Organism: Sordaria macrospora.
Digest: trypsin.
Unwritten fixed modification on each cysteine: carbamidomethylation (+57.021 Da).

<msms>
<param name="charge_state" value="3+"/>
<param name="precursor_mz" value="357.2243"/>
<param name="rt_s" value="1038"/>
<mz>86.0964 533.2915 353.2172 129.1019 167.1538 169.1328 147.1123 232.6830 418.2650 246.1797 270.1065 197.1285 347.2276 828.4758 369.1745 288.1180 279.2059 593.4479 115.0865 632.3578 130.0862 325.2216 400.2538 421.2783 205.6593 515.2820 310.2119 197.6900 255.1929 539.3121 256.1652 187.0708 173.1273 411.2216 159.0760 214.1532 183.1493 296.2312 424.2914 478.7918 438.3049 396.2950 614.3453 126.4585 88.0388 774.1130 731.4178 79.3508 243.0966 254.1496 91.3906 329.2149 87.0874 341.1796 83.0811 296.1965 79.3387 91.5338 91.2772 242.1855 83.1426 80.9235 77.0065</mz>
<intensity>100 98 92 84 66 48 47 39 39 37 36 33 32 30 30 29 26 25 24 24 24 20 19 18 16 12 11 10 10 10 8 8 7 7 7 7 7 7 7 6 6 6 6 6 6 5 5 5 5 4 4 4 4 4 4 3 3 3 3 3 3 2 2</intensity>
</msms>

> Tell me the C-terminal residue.
Lysine, written K.

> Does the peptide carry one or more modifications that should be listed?
No, there is none to report.

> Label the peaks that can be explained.
imm(L/I) 86.0964, imm(D) 88.0388, y1-H2O 129.1019, y1-NH3 130.0862, y1 147.1123, int. DA-CO 159.0760, int. PV-CO 169.1328, int. DA 187.0708, int. PV 197.1285, b2 242.1855, y2 246.1797, int. DAT-H2O 270.1065, int. DAT 288.1180, int. PVV 296.1965, int. KPV 325.2216, y3-H2O 329.2149, y3 347.2276, b7-H2O(2+) 353.2172, y4-H2O 400.2538, int. PVVD 411.2216, y4 418.2650, b4-NH3 421.2783, int. KPVV 424.2914, b4 438.3049, y9(2+) 478.7918, y5-H2O 515.2820, y5 533.2915, y6-H2O 614.3453, y6 632.3578, y7 731.4178, y8 828.4758

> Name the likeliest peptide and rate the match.
IKPVVDATVK
Reliability: 0.99
Competing matches: none

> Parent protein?
Glutamate--tRNA ligase, mitochondrial (SMACR_01900, A0A8S8ZYM0), residues 513 to 522.

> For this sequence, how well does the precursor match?
The error is -3.0 ppm, given a calculated m/z of 357.2254.